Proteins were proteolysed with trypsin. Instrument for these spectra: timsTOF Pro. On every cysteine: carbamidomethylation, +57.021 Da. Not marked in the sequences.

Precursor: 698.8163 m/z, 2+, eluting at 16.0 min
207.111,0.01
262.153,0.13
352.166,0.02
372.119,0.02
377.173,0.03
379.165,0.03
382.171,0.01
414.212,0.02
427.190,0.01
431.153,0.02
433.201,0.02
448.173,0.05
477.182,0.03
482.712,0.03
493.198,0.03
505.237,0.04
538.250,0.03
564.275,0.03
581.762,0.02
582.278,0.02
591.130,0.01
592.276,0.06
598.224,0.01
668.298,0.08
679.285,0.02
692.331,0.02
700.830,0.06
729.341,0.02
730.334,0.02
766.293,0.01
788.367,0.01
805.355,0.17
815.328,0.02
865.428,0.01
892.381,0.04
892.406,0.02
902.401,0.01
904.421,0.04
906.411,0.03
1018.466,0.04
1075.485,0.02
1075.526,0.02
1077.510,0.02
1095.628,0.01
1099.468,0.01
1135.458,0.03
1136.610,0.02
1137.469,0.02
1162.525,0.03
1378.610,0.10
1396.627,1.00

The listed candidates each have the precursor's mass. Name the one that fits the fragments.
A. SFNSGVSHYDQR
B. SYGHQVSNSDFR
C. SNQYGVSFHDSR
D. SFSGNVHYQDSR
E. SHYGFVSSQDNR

It is D, SFSGNVHYQDSR. b and y ions with a match: 6 for A, 0 for B, 5 for C, 17 for D and 2 for E.

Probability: 99%
Peak assignments:
207.111  a2
262.153  y2
377.173  y3
379.165  b4
493.198  b5
505.237  y4
538.250  y9 2+
564.275  a6
581.762  y10 2+
592.276  b6
668.298  y5
729.341  b7
805.355  y6
892.406  b8
904.421  y7
1018.466  y8
1075.485  y9
1135.458  b10
1162.525  y10
1396.627  parent